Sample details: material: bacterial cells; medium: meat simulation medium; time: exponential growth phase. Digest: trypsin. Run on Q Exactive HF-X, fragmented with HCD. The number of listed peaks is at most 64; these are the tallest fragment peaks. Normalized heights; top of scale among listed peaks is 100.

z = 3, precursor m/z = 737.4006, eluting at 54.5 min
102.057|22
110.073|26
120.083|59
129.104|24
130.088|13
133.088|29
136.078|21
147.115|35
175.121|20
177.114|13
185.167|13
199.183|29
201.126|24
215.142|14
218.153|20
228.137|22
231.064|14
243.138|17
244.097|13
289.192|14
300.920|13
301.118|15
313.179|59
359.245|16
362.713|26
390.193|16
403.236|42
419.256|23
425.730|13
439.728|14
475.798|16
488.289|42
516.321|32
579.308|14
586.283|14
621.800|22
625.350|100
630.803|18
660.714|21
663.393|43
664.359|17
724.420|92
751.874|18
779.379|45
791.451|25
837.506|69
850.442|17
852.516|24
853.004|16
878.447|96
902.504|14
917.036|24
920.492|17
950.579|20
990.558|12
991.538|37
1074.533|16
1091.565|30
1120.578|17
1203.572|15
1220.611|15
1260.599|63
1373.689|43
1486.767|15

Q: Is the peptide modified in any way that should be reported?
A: No.

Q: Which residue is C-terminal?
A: Arginine [R].

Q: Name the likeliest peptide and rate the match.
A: DDFESLRPAASAIIVHEIAR, 99%

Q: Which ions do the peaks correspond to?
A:
y1 +R: 175.121
y3 +IA: 359.245
y4 +E: 488.289
y5 +H: 625.350
y5^2+: 313.179
y6 +V: 724.420
y6^2+: 362.713
y7 +I: 837.506
y7^2+: 419.256
y8^2+ +I: 475.798
y16^2+: 852.516
y17^2+ +E: 917.036
y18^3+ +F: 660.714
b2 +DD: 231.064
b12: 1260.599
b12^2+: 630.803
b13 +I: 1373.689
b14 +I: 1486.767
b11-H2O^2+: 586.283
b12-H2O^2+: 621.800
internal-SL: 201.126
internal-EI-CO: 215.142
internal-EI: 243.138
immonium E: 102.057
immonium H: 110.073
immonium F: 120.083